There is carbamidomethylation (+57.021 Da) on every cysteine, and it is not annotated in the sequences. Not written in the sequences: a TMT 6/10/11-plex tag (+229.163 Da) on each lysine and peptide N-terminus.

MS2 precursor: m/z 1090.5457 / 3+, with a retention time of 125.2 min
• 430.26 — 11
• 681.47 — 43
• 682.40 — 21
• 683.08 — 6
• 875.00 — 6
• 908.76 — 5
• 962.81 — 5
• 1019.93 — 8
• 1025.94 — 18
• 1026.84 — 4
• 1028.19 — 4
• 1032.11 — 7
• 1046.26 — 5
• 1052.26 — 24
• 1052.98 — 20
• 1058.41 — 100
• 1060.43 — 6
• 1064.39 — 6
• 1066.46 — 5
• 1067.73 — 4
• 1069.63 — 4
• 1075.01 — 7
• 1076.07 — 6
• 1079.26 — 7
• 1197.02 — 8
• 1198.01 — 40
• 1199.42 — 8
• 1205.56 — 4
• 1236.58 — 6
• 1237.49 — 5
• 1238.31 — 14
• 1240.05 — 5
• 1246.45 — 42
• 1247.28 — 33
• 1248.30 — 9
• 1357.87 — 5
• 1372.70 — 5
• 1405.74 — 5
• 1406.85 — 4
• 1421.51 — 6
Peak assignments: 681.47 = b5-H2O, 682.40 = b5-H2O 13C, 430.26 = b2, 1032.11 = y17++, 1421.51 = y26-H3PO4++, 1060.43 = y18++
Ranking:
1. TVPATPPRTGS(ph)PLTVATGNDQAAT(ph)EAK: 20%
2. TVPAT(ph)PPRTGS(ph)PLTVATGNDQAATEAK: 10%
3. TVPAT(ph)PPRTGSPLTVATGNDQAAT(ph)EAK: 10%
Same sequence; the site is what is uncertain.

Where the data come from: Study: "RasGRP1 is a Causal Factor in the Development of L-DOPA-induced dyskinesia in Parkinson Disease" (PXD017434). Organism of origin: Mus musculus. Conditions of this sample: material: striatum; treatment: L-DOPA; extract: phosphopeptide enrichment (Fe-NTA). Protein cleavage by trypsin. Measured on Orbitrap Fusion (CID). Low-resolution MS/MS; allow 0.5 m/z on fragment masses.